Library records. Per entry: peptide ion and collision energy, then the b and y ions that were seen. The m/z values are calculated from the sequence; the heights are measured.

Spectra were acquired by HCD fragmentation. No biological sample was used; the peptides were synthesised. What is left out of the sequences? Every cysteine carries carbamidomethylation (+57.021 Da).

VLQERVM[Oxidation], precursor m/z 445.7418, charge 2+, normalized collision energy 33
166.053 ... 80 (y1)
213.160 ... 120 (b2)
265.122 ... 20 (y2)
339.666 ... 30 (y5^2)
396.208 ... 40 (y6^2)
421.223 ... 80 (y3)
550.265 ... 400 (y4)
626.362 ... 50 (b5)
678.324 ... 1000 (y5)
791.408 ... 250 (y6)

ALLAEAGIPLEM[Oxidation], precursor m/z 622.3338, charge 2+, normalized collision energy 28
166.053 ... 210 (y1)
185.128 ... 110 (b2)
295.096 ... 120 (y2)
298.213 ... 110 (b3)
369.250 ... 50 (b4)
408.180 ... 20 (y3)
498.292 ... 50 (b5)
505.233 ... 1000 (y4)
569.329 ... 40 (b6)
618.317 ... 20 (y5)
626.351 ... 200 (b7)
675.338 ... 20 (y6)
739.435 ... 100 (b8)
746.375 ... 40 (y7)
836.488 ... 10 (b9)
875.418 ... 20 (y8)
946.455 ... 20 (y9)

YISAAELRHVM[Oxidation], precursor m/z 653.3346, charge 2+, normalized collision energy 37
166.053 ... 1000 (y1)
265.122 ... 149 (y2)
277.155 ... 373 (b2)
364.187 ... 149 (b3)
402.181 ... 75 (y3)
471.745 ... 75 (y8^2)
515.261 ... 194 (y9^2)
558.282 ... 90 (y4)
571.803 ... 75 (y10^2)
671.366 ... 149 (y5)
800.408 ... 164 (y6)
871.445 ... 239 (y7)
904.489 ... 90 (b8)
942.483 ... 164 (y8)
1029.515 ... 776 (y9)

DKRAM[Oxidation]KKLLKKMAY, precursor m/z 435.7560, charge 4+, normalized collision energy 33
182.081 ... 1000 (y1)
200.619 ... 27 (b3^2)
253.118 ... 137 (y2)
292.169 ... 14 (b7^3)
320.678 ... 14 (y5^2)
329.864 ... 41 (b8^3)
367.558 ... 68 (b9^3)
373.703 ... 41 (b6^2)
377.220 ... 55 (y6^2)
400.230 ... 27 (b3)
410.257 ... 55 (b10^3)
433.762 ... 41 (y7^2)
437.750 ... 110 (b7^2)
452.955 ... 82 (b11^3)
494.292 ... 68 (b8^2)
496.635 ... 123 (b12^3)
512.254 ... 96 (y4)
520.314 ... 315 (b13^3)
542.330 ... 41 (y13^3)
550.834 ... 41 (b9^2)
561.857 ... 14 (y9^2)
614.882 ... 27 (b10^2)
640.349 ... 82 (y5)
678.929 ... 14 (b11^2)
746.398 ... 14 (b6)
753.433 ... 14 (y6)

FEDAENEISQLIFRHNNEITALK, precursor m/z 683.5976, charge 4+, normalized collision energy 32
147.113 ... 130 (y1)
260.197 ... 80 (y2)
277.118 ... 350 (b2)
331.234 ... 70 (y3)
392.145 ... 180 (b3)
432.282 ... 120 (y4)
463.182 ... 60 (b4)
520.280 ... 20 (y9^2)
545.366 ... 60 (y5)
592.225 ... 50 (b5)
595.332 ... 60 (y15^3)
598.331 ... 70 (y10^2)
633.027 ... 30 (y16^3)
671.865 ... 240 (y11^2)
674.408 ... 30 (y6)
706.268 ... 60 (b6)
714.055 ... 60 (y18^3)
728.407 ... 390 (y12^2)
757.069 ... 50 (y19^3)
780.748 ... 40 (y20^3)
784.949 ... 330 (y13^2)
788.451 ... 30 (y7)
819.091 ... 120 (y21^3)
835.310 ... 210 (b7)
848.978 ... 210 (y14^2)
862.105 ... 20 (y22^3)
892.494 ... 1000 (y15^2)
902.494 ... 40 (y8)
948.395 ... 20 (b8)
949.036 ... 350 (y16^2)
1013.558 ... 150 (y17^2)
1039.553 ... 30 (y9)
1070.579 ... 210 (y18^2)
1135.100 ... 70 (y19^2)
1170.619 ... 10 (y20^2)

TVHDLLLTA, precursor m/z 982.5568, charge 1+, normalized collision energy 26
338.182 ... 90 (b3)
453.209 ... 240 (b4)
566.293 ... 490 (b5)
679.377 ... 1000 (b6)
782.441 ... 130 (y7)
792.461 ... 650 (b7)
893.509 ... 260 (b8)

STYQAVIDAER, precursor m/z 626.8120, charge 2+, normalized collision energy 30
175.119 ... 70 (y1)
189.087 ... 130 (b2)
304.162 ... 20 (y2)
352.150 ... 40 (b3)
375.199 ... 220 (y3)
451.241 ... 30 (y8^2)
480.209 ... 60 (b4)
490.226 ... 260 (y4)
532.772 ... 40 (y9^2)
551.246 ... 100 (b5)
603.310 ... 520 (y5)
650.314 ... 30 (b6)
702.378 ... 630 (y6)
763.398 ... 10 (b7)
773.415 ... 1000 (y7)
901.474 ... 420 (y8)
1064.537 ... 170 (y9)

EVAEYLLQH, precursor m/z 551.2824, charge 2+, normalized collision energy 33
156.077 ... 1000 (y1)
229.118 ... 340 (b2)
255.655 ... 20 (y4^2)
284.135 ... 380 (y2)
300.155 ... 100 (b3)
337.187 ... 30 (y5^2)
397.219 ... 580 (y3)
429.198 ... 30 (b4)
510.303 ... 460 (y4)
592.261 ... 10 (b5)
673.367 ... 680 (y5)
802.409 ... 220 (y6)
873.446 ... 550 (y7)
972.515 ... 10 (y8)

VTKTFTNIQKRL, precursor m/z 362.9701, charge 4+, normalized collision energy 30
288.203 ... 100 (y2)
329.224 ... 130 (y5^2)
386.245 ... 100 (y6^2)
416.298 ... 380 (y3)
436.769 ... 360 (y7^2)
450.602 ... 70 (y11^3)
510.303 ... 190 (y8^2)
544.357 ... 540 (y4)
560.827 ... 1000 (y9^2)
624.875 ... 130 (y10^2)
657.441 ... 190 (y5)
771.484 ... 270 (y6)
872.531 ... 410 (y7)

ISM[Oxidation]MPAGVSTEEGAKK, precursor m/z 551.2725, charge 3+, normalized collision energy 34
147.113 ... 150 (y1)
201.123 ... 140 (b2)
275.208 ... 120 (y2)
346.245 ... 30 (y3)
348.159 ... 160 (b3)
381.703 ... 80 (y7^2)
403.266 ... 190 (y4)
425.219 ... 120 (y8^2)
479.199 ... 80 (b4)
503.264 ... 60 (y10^2)
532.309 ... 210 (y5)
538.783 ... 60 (y11^2)
576.252 ... 40 (b5)
587.309 ... 1000 (y12^2)
647.289 ... 30 (b6)
652.829 ... 360 (y13^2)
661.352 ... 200 (y6)
704.311 ... 200 (b7)
726.347 ... 70 (y14^2)
762.399 ... 260 (y7)
769.863 ... 160 (y15^2)
803.379 ... 30 (b8)
849.431 ... 740 (y8)
890.411 ... 20 (b9)
948.500 ... 70 (y9)
1005.521 ... 330 (y10)
1076.558 ... 210 (y11)
1173.611 ... 640 (y12)
1304.651 ... 70 (y13)

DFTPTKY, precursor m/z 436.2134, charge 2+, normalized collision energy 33
182.081 ... 420 (y1)
254.642 ... 270 (y4^2)
263.103 ... 770 (b2)
305.166 ... 50 (y5^2)
310.176 ... 850 (y2)
364.150 ... 120 (b3)
411.224 ... 310 (y3)
508.277 ... 1000 (y4)
609.324 ... 560 (y5)
690.346 ... 80 (b6)

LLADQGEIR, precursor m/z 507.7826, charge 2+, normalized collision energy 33
175.119 ... 40 (y1)
227.175 ... 230 (b2)
288.203 ... 110 (y2)
298.213 ... 10 (b3)
474.267 ... 110 (y4)
602.326 ... 300 (y5)
717.353 ... 250 (y6)
788.390 ... 1000 (y7)
901.474 ... 150 (y8)